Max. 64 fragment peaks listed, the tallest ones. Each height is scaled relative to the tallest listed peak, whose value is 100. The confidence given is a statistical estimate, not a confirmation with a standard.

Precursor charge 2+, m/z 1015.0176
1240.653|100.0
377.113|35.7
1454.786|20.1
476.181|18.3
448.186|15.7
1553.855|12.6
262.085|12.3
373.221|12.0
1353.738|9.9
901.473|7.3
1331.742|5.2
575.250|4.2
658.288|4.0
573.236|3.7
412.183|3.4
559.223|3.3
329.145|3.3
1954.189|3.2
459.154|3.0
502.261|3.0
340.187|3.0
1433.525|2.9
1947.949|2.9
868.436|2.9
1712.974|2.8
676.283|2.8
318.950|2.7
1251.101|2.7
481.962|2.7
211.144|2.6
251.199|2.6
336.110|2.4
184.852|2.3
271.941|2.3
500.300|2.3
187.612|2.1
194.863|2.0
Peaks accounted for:
211.14 IP internal
262.09 b2+
329.15 NDV internal
340.19 PLE internal
373.22 y3+
377.11 b3+
412.18 b4-CH4SO+
448.19 a4+
459.15 b4-NH3+
476.18 b4+
502.26 y4+
575.25 b5+
658.29 b6-H2O+
901.47 y8+
1240.65 y11+
1353.74 y12+
1454.79 y13+
1553.86 y14+
Proposed peptides:
1. M(ox)NDVVTIPLEATQVEPTR 0.99
Modifications: oxidation on M1
Molecular formula: C86H145N23O31S
Mass error: +0.4 ppm
Share of listed intensity explained: 83%
Backbone bonds with an ion: 9 of 17
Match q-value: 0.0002
Protein: D-alanyl-D-alanine carboxypeptidase (dacA, Q8KCZ2)
Precursor neutral mass: 2028.021 Da
Order taken from the database: M1-N2, P8-E10, A11-V14, P16-R18

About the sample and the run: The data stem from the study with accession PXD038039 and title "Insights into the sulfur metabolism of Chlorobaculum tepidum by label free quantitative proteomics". The specimen is from Chlorobaculum tepidum TLS. The sample: material: extracellular sulfur globules; time: 20 hours post incubation. Protease: trypsin. Fragmentation mode: HCD.